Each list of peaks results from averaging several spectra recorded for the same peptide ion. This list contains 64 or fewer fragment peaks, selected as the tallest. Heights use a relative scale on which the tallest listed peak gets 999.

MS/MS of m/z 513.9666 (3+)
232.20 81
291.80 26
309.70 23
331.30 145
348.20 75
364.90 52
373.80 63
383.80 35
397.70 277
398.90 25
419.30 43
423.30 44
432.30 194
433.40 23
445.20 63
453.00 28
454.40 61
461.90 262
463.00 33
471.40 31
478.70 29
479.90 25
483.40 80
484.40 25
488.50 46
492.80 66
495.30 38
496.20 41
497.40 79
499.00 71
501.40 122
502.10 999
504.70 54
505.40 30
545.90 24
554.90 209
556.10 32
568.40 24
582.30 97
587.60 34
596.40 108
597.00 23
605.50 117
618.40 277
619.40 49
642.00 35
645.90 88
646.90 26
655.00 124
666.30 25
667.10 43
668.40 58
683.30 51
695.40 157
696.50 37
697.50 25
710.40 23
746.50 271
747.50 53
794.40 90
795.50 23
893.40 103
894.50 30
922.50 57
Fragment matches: [(232.20, "y2+ +GR"), (331.30, "y3+ +V"), (432.30, "y4+ +T"), (618.40, "y6+ +VS"), (746.50, "y7+ +Q"), (373.80, "y7++"), (423.30, "y8++ +V"), (642.00, "y12++"), (454.40, "b4+"), (582.30, "b5+ +Q"), (695.40, "b6+ +I"), (794.40, "b7+ +V"), (397.70, "b7++"), (922.50, "b8+ +Q"), (461.90, "b8++"), (554.90, "b10++ +VS"), (605.50, "b11++ +T"), (655.00, "b12++ +V"), (501.40, "y5-H2O+"), (502.10, "b9-H2O++"), (596.40, "b11-H2O++"), (645.90, "b12-H2O++"), (433.40, "y4+ M+1"), (619.40, "y6+ M+1"), (696.50, "b6+ M+1"), (747.50, "y7+ M+1"), (795.50, "b7+ M+1")]
Suggested sequence: KEPVQIVQVSTVGR
Estimated probability: 0.99
Mods: none | Molecular formula: C67H118N20O21 | Monoisotopic mass: 1538.8780 Da | Cleavages seen: 9 of 13 | Protein's organism: Gallus gallus | Residues whose order the peaks leave open: K1-E2, P3-V4, V9-S10, G13-R14

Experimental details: The sample analysed here came from Gallus gallus. Ion dissociation was performed by CID. The fragment scans are low resolution (about ±0.5 m/z).